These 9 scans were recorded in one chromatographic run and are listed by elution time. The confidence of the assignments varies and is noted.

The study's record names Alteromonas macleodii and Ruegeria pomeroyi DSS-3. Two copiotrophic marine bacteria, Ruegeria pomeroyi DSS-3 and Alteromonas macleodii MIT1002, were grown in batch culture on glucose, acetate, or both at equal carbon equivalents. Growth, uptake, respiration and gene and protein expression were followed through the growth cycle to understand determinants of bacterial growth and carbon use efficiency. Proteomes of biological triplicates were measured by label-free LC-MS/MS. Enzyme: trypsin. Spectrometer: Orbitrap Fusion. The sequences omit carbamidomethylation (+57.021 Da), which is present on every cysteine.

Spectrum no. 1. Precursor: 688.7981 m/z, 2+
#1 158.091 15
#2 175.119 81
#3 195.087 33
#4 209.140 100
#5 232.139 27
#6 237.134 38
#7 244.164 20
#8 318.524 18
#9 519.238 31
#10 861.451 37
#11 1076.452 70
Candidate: HVDVM[+15.9949]EMDAASR
Certainty: very low, 30%
Runners-up: HVDVMEM[+15.9949]DAASR [very low, 25%]
Assigned peaks (top candidate):
  209.140 a2
  175.119 y1
  237.134 b2
  158.091 y1-NH3

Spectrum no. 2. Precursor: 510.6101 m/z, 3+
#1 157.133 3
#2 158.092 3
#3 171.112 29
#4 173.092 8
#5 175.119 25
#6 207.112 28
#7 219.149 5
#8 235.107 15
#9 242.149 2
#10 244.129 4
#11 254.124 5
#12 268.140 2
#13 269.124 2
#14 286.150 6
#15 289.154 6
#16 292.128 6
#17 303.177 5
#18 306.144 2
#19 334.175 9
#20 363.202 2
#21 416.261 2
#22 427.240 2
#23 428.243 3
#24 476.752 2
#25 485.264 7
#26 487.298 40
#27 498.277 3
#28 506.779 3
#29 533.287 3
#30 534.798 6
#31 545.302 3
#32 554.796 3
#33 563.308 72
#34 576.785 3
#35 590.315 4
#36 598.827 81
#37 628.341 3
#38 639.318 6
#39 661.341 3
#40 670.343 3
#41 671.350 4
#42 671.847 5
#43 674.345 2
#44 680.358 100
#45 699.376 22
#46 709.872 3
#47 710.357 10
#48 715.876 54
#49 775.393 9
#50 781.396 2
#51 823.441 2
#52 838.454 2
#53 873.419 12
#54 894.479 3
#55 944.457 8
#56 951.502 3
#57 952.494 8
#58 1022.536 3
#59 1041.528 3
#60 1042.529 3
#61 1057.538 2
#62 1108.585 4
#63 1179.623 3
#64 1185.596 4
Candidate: VAYAGVNRPDALQR
Certainty: very high, 99%
Mods: none; Calculated mass: 1528.8110 Da; Bond coverage: 12 of 13; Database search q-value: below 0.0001; Organism: Ruegeria pomeroyi
Assigned peaks:
  680.358 y12²⁺
  598.827 y11²⁺
  563.308 y10²⁺
  715.876 y13²⁺
  487.298 y4
  171.112 b2
  207.112 int AY-CO
  175.119 y1
  699.376 y6
  235.107 int AY
  334.175 b3
  952.494 y8-NH3
  485.264 y8²⁺
  534.798 y9²⁺
  292.128 int YAG
  286.150 y2-NH3
  303.177 y2
  671.847 y12-NH3²⁺
  671.350 y12-H2O²⁺
  1108.585 y10-NH3
  590.315 y11-NH3²⁺
  158.092 y1-NH3
  554.796 y10-NH3²⁺
  1179.623 y11-NH3
  428.243 y7²⁺
  951.502 y8-H2O
  838.454 y7-NH3
  476.752 y8-NH3²⁺
  427.240 int GVNR
  242.149 int LQ
  306.144 int AYA
  416.261 y3
Probably co-isolated: TAALQSGQVHMINR, 3+, precursor 509.27. Ions: b2 173.092, b3 244.129, y4 533.287, y5 670.343, y9 1041.528

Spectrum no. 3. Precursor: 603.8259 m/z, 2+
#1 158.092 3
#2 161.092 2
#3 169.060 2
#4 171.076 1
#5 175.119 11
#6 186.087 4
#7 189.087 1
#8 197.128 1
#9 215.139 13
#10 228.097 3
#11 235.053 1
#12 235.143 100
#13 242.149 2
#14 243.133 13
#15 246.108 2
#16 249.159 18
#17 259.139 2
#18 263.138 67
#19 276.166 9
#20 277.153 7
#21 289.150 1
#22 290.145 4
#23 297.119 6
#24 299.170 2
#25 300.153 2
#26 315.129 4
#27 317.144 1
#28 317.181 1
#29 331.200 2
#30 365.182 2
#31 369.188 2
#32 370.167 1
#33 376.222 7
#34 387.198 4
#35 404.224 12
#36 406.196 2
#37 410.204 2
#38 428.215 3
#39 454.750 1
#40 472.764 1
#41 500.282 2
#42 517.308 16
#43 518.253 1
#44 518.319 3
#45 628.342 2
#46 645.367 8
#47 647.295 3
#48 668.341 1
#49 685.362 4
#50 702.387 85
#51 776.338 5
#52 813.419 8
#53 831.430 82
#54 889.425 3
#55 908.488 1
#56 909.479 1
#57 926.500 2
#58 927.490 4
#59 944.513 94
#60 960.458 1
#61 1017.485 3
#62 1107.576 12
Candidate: VYLEGQLQTR
Certainty: very high, 99%
Mods: none; Calculated mass: 1205.6404 Da; Bond coverage: 9 of 9; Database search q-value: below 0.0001; Organism: Ruegeria pomeroyi
Assigned peaks:
  235.143 a2
  944.513 y8
  702.387 y6
  831.430 y7
  263.138 b2
  249.159 int YL-CO
  517.308 y4
  243.133 int LE
  215.139 int LE-CO
  1107.576 y9
  404.224 y3
  175.119 y1
  276.166 y2
  813.419 y7-H2O
  645.367 y5
  376.222 b3
  277.153 int YL
  297.119 int EGQ-H2O
  186.087 int GQ
  685.362 y6-NH3
  315.129 int EGQ
  927.490 y8-NH3
  387.198 y3-NH3
  428.215 int LEGQ
  158.092 y1-NH3
  406.196 int YLE
  500.282 y4-NH3
  299.170 int GQL
  259.139 y2-NH3
  242.149 int QL
  300.153 int LEG
  926.500 y8-H2O
  628.342 y5-NH3
  472.764 y8²⁺

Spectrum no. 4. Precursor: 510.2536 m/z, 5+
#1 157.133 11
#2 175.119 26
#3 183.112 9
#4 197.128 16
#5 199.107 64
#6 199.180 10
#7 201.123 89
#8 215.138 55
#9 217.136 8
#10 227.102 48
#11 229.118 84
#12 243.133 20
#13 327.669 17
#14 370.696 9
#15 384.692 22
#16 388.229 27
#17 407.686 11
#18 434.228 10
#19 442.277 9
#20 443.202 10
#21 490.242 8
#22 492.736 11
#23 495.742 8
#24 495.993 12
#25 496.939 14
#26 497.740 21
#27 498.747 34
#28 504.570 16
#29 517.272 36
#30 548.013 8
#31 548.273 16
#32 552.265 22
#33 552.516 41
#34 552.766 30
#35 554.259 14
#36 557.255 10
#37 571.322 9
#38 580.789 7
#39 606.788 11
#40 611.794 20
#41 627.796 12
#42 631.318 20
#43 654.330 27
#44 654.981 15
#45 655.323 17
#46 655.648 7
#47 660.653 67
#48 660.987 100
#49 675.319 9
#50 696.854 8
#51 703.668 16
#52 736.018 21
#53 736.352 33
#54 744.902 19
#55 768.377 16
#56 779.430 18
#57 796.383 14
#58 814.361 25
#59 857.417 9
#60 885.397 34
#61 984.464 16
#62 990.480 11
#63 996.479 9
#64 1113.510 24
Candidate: VELPEPVRYDHVEVACHEVNR
Certainty: very high, 99%
Mods: only the fixed ones; Calculated mass: 2546.2336 Da; Bond coverage: 14 of 20; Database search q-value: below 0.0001; Organism: Ruegeria pomeroyi
Assigned peaks:
  660.987 y16³⁺+i
  201.123 a2
  229.118 b2
  660.653 y16³⁺
  199.107 int PE-CO
  215.138 int EL-CO
  227.102 int PE
  517.272 y4
  885.397 y7
  736.352 y18³⁺+i
  654.330 y5
  388.229 y3
  175.119 y1
  814.361 y6
  1113.510 y9
  736.018 y18³⁺
  243.133 int EL
  631.318 int PVRYD
  327.669 y5²⁺
  984.464 y8
  768.377 int PVRYDH
  703.668 y17³⁺
  197.128 int PV
  990.480 y16²⁺
  492.736 y8²⁺
  407.686 y6²⁺
  606.788 y10²⁺
  557.255 y9²⁺
  443.202 y7²⁺
  675.319 y11²⁺

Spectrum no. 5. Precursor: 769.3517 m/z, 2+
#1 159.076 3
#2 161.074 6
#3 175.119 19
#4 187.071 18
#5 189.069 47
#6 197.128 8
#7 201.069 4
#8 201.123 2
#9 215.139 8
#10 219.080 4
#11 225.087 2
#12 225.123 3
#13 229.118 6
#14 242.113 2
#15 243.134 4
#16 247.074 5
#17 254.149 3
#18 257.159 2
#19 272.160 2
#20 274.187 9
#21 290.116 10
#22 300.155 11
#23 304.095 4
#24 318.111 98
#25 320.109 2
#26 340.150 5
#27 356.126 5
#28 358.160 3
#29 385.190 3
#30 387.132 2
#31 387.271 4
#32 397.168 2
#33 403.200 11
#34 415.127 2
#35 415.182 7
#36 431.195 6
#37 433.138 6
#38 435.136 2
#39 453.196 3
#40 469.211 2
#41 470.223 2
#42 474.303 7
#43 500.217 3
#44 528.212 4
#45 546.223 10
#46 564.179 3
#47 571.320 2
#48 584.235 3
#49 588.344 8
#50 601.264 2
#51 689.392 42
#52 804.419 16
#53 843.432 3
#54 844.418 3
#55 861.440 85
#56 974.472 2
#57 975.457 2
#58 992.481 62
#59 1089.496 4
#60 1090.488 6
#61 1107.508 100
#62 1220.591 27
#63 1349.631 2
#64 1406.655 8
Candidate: MGEIDMGDTNSIVR
Certainty: very high, 99%
Mods: none; Calculated mass: 1536.6912 Da; Bond coverage: 13 of 13; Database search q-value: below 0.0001; Organism: Ruegeria pomeroyi
Assigned peaks:
  1107.508 y10
  318.111 b3
  861.440 y8
  992.481 y9
  189.069 b2
  689.392 y6
  1220.591 y11
  175.119 y1
  187.071 int GE
  804.419 y7
  300.155 int GEI
  403.200 a4
  290.116 a3
  546.223 b5
  274.187 y2
  1406.655 y13
  215.139 int EI-CO
  588.344 y5
  415.182 int GEID
  474.303 y4
  161.074 a2
  1090.488 y10-NH3
  229.118 int ID
  431.195 b4
  247.074 int DM
  340.150 int EID-H2O
  243.134 int EI
  1089.496 y10-H2O
  304.095 int DMG
  219.080 int DM-CO
  528.212 b5-H2O
  387.271 y3
  844.418 y8-NH3
  358.160 int EID
  843.432 y8-H2O
  225.123 int EI-H2O
  159.076 int GE-CO
  975.457 y9-NH3
  1349.631 y12
  257.159 y2-NH3
  974.472 y9-H2O
  201.123 int SI
  571.320 y5-NH3

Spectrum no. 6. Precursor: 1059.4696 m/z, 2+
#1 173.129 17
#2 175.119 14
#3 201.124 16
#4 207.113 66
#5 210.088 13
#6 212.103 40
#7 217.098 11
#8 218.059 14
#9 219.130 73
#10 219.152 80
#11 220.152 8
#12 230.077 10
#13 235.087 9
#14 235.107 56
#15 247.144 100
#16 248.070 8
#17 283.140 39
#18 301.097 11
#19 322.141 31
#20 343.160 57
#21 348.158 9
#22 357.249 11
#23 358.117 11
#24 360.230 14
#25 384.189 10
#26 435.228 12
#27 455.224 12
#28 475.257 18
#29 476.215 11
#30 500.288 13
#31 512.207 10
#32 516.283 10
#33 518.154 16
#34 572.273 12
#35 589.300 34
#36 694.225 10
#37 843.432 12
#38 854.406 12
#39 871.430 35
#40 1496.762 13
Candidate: FVIDNPNATASCGCGTSFSI
Certainty: high, 90%
Mods: only the fixed ones; Calculated mass: 2116.9194 Da; Bond coverage: 6 of 19; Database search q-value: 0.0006; Organism: Ruegeria pomeroyi
Assigned peaks:
  247.144 b2
  219.152 a2
  219.130 y2
  207.113 int SF-CO
  343.160 int IDN
  235.107 int SF
  212.103 int NP
  283.140 int PNA
  871.430 b8
  589.300 b5
  322.141 int SFS
  475.257 b4
  201.124 y2-H2O
  360.230 b3
  218.059 int CG
  572.273 b5-NH3
  854.406 b8-NH3
  435.228 y4-H2O
  843.432 a8
  455.224 int PNATA
  217.098 int SF-H2O
  384.189 int PNAT
  230.077 int DN
  248.070 int SC

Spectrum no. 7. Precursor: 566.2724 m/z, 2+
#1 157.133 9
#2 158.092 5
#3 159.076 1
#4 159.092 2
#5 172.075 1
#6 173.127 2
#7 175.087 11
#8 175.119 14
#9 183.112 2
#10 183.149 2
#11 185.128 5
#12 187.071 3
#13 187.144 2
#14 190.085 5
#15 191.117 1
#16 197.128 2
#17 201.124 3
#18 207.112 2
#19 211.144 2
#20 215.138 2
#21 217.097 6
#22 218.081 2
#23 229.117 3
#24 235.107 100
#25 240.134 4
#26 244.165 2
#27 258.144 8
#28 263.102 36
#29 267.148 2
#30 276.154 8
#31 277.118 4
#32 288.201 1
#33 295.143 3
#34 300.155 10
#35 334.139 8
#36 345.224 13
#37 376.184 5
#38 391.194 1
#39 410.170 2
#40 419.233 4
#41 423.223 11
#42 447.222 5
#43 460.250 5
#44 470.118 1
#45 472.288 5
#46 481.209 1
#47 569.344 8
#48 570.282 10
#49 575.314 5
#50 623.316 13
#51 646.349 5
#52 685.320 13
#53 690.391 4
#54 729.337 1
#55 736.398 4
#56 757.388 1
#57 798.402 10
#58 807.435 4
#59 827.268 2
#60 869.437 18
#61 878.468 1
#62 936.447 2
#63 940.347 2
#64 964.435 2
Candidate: DFAIDFFEK
Certainty: very high, 99%
Mods: none; Calculated mass: 1130.5284 Da; Bond coverage: 5 of 8; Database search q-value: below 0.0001; Organism: Ruegeria pomeroyi
Assigned peaks:
  235.107 a2
  263.102 b2
  869.437 y7
  685.320 y5
  423.223 y3
  300.155 int AID
  798.402 y6
  157.133 int AI-CO
  276.154 y2
  334.139 b3
  258.144 y2-H2O
  447.222 b4
  185.128 int AI
  376.184 int IDF
  277.118 int FE
  229.117 int ID
  295.143 int FF
  201.124 int ID-CO
  410.170 int DFF
  267.148 int FF-CO
  391.194 y6-NH3²⁺

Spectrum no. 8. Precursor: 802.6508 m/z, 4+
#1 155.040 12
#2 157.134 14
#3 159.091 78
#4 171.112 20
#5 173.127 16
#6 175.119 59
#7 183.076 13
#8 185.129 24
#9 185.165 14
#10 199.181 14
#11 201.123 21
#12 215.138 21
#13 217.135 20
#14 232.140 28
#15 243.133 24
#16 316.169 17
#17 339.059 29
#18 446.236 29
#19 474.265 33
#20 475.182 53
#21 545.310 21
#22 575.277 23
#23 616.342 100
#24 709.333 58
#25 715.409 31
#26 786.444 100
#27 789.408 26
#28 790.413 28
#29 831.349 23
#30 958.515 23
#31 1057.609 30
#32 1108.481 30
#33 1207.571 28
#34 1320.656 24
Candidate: GHETGQVVGDQVLPFDDVEQASIAVAALEGR
Certainty: high, 90%
Mods: none; Calculated mass: 3206.5844 Da; Bond coverage: 11 of 30; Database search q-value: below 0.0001; Organism: Ruegeria pomeroyi
Assigned peaks:
  786.444 y8
  616.342 y6
  175.119 y1
  709.333 b7
  475.182 int PFDD
  474.265 y4
  715.409 y7
  1057.609 y11
  232.140 y2
  1207.571 b12
  185.129 int IA
  243.133 int LE
  1320.656 b13
  201.123 int SI
  215.138 int LE-CO
  545.310 y5
  171.112 int AV
  173.127 int SI-CO
  157.134 int IA-CO

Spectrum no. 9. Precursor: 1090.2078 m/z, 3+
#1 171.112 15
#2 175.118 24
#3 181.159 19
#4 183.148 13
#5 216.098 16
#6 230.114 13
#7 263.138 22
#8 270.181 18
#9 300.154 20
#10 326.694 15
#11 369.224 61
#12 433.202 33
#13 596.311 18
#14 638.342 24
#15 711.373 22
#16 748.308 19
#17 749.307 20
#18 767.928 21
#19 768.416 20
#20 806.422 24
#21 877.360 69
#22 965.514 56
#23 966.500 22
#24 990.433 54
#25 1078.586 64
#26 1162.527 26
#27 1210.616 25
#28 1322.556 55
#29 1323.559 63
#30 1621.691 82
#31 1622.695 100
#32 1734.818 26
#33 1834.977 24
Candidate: LNRPDALNALNTQLLGELCTALEEADGNDK
Certainty: high, 90%
Mods: only the fixed ones; Calculated mass: 3267.6041 Da; Bond coverage: 12 of 29; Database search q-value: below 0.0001; Organism: Ruegeria pomeroyi
Assigned peaks:
  1622.695 y15+i
  1621.691 y15
  877.360 y8
  1078.586 b10
  1323.559 y12+i
  965.514 b9
  1322.556 y12
  990.433 y9
  433.202 y4
  1162.527 y11
  1734.818 y16
  638.342 b12-H2O²⁺
  711.373 b13²⁺
  767.928 b14²⁺
  300.154 int DAL
  748.308 y7
  596.311 b5
  216.098 int NT
  171.112 int LG
  230.114 int TQ